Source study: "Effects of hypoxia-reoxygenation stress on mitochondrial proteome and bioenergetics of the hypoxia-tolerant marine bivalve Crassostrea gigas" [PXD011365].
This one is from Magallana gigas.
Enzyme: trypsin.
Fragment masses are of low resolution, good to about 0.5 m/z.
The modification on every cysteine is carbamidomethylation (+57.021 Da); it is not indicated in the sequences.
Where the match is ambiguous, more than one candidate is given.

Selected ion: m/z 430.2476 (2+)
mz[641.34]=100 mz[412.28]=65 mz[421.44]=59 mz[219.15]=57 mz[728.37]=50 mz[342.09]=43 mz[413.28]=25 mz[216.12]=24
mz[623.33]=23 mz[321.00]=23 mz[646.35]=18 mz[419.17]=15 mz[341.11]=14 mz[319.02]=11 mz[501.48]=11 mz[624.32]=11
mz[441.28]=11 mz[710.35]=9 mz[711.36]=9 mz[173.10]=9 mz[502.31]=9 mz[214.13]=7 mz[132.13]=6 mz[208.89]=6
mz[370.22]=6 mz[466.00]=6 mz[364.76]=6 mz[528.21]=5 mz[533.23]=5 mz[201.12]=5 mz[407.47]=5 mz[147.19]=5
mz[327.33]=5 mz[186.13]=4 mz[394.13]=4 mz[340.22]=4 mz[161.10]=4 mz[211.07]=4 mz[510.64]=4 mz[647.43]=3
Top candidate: NVLNSISI
Estimated probability: 0.99
Theoretical neutral mass: 858.4811 Da; Precursor error: -0.5 ppm; Matched intensity: 56%; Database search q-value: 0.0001; Measured neutral mass: 858.481 Da; Order not shown by the fragments: N1-V2
Labelled peaks:
132.13 y1 +I
219.15 y2 +S
419.17 y4 +SI
533.23 y5 +N
646.35 y6 +L
214.13 b2 +NV
327.33 b3 +L
441.28 b4 +N
528.21 b5 +S
641.34 b6 +I
728.37 b7 +S
201.12 y2-H2O
623.33 b6-H2O
710.35 b7-H2O
186.13 a2
421.44 p-H2O²⁺
647.43 y6 M+1